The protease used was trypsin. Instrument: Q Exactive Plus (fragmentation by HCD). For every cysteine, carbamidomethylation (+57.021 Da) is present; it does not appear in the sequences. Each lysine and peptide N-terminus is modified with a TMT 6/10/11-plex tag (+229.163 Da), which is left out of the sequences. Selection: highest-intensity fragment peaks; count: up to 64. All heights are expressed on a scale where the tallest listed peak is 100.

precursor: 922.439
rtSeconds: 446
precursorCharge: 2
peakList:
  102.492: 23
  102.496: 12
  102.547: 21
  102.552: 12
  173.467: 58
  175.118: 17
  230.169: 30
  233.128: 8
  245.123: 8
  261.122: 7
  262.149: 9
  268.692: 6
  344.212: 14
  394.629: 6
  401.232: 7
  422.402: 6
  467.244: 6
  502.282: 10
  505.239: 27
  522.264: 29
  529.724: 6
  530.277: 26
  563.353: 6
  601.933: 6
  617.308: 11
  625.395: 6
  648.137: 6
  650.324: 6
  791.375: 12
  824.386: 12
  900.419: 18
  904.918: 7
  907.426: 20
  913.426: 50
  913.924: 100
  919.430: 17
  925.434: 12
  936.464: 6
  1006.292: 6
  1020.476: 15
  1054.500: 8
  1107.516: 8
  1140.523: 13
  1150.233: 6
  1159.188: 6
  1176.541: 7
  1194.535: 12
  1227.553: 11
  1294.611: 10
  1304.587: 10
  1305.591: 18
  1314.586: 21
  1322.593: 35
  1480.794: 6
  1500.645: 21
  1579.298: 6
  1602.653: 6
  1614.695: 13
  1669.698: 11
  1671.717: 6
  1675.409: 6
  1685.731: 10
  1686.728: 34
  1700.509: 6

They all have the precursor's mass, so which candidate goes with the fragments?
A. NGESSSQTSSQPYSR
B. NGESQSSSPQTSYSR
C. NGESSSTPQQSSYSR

A, sequence NGESSSQTSSQPYSR.

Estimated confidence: probable
Peak annotations: {"y1": 175.118, "intact tag": 230.169, "int PY-CO": 233.128, "y2-NH3": 245.123, "int PY": 261.122, "y2": 262.149, "b1": 344.212, "b2": 401.232, "a3": 502.282, "y4-NH3": 505.239, "y4": 522.264, "b3": 530.277, "b4": 617.308, "y5": 650.324, "b6": 791.375, "y7": 824.386, "y8-H2O": 907.426, "precursor-H2O^2": 913.426, "precursor-NH3^2": 913.924, "b7": 919.430, "y8": 925.434, "b8": 1020.476, "b9": 1107.516, "y10": 1140.523, "b10": 1194.535, "y11": 1227.553, "a11": 1294.611, "b11-H2O": 1304.587, "y12": 1314.586, "b11": 1322.593, "y14": 1500.645}